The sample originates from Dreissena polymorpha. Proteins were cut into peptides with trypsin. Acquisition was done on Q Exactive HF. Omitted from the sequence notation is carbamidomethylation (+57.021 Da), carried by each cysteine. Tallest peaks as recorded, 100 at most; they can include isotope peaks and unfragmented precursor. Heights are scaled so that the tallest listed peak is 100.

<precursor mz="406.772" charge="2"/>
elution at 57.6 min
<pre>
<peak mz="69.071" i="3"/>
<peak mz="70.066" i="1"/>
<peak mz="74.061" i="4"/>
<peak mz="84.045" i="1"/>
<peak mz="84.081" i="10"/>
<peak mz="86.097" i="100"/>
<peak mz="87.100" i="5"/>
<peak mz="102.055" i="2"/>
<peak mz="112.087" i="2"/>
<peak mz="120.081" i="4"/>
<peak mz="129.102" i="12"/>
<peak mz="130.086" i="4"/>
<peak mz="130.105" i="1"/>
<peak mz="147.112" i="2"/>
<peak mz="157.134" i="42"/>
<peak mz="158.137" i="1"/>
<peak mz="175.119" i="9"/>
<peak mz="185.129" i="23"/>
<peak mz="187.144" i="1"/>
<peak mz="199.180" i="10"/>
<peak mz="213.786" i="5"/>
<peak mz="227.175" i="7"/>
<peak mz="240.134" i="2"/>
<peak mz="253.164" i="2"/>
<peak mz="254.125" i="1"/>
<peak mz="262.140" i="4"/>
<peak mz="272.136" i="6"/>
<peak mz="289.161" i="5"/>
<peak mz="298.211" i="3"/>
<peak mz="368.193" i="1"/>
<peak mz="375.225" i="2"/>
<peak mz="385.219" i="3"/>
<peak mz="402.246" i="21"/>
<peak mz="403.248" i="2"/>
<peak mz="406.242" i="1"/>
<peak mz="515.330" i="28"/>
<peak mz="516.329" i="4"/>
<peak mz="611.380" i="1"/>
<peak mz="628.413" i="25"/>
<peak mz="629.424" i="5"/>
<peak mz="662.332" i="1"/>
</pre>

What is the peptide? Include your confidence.
ALLLLNR
Probability correct: 99%

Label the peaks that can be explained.
175.12 is y1 +R, 289.16 is y2 +N, 402.25 is y3 +L, 515.33 is y4 +L, 628.41 is y5 +L, 185.13 is b2 +AL, 298.21 is b3 +L, 272.14 is y2-NH3, 385.22 is y3-NH3, 157.13 is a2, 199.18 is int(LL-CO), 227.18 is int(LL), 86.10 is imm L/I, 112.09 is imm R-NH3, 87.10 is imm L/I isotope, 158.14 is a2 isotope, 403.25 is y3 isotope, 516.33 is y4 isotope

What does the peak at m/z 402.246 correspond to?
m/z: 402.246 | Ion: y3 | Description: the last 3 residues (LNR), charge 1+